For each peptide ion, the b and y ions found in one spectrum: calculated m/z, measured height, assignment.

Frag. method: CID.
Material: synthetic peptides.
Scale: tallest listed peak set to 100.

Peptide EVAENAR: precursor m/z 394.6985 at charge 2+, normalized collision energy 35
175.119=23 (y1);
229.118=21 (b2);
245.124=7 (y4²⁺);
246.156=29 (y2);
280.643=87 (y5²⁺);
300.155=7 (b3);
330.177=1 (y6²⁺);
360.199=100 (y3);
429.198=3 (b4);
489.242=39 (y4);
543.241=13 (b5);
560.279=54 (y5);
614.278=2 (b6);
659.347=1 (y6)

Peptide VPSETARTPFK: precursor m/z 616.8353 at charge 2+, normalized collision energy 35
197.128=1 (b2);
284.160=1 (b3);
294.181=1 (y2);
324.695=1 (y5²⁺);
360.214=1 (y6²⁺);
371.198=1 (b7²⁺);
391.234=6 (y3);
410.737=1 (y7²⁺);
413.203=3 (b4);
421.722=1 (b8²⁺);
470.248=1 (b9²⁺);
475.259=1 (y8²⁺);
492.282=4 (y4);
514.251=2 (b5);
518.775=10 (y9²⁺);
543.783=4 (b10²⁺);
567.301=100 (y10²⁺);
585.288=3 (b6);
648.383=3 (y5);
719.420=6 (y6);
741.389=4 (b7);
820.468=11 (y7);
842.437=8 (b8);
939.489=1 (b9);
949.510=4 (y8);
1036.542=14 (y9);
1086.558=8 (b10);
1133.595=2 (y10)

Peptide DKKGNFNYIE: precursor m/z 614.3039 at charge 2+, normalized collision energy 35
244.129=6 (b2);
261.145=25 (y2);
272.148=1 (b5²⁺);
345.682=1 (b6²⁺);
372.224=6 (b3);
402.704=6 (b7²⁺);
424.208=13 (y3);
429.246=5 (b4);
484.235=19 (b8²⁺);
538.251=7 (y4);
540.777=100 (b9²⁺);
543.289=13 (b5);
556.790=62 (y9²⁺);
685.319=4 (y5);
690.357=23 (b6);
799.362=2 (y6);
804.400=25 (b7);
856.384=10 (y7);
967.463=48 (b8);
984.479=24 (y8);
1080.547=20 (b9);
1112.573=1 (y9)

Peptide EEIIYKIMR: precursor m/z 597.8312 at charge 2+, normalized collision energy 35
175.119=12 (y1);
259.092=19 (b2);
274.173=3 (y4²⁺);
306.159=12 (y2);
372.177=26 (b3);
388.713=10 (b6²⁺);
412.247=17 (y6²⁺);
419.243=28 (y3);
445.255=37 (b7²⁺);
468.789=96 (y7²⁺);
485.261=20 (b4);
510.775=11 (b8²⁺);
533.310=48 (y8²⁺);
547.338=49 (y4);
648.324=6 (b5);
710.402=100 (y5);
776.419=9 (b6);
823.486=55 (y6);
889.503=19 (b7);
936.570=17 (y7);
1020.543=10 (b8);
1065.613=7 (y8)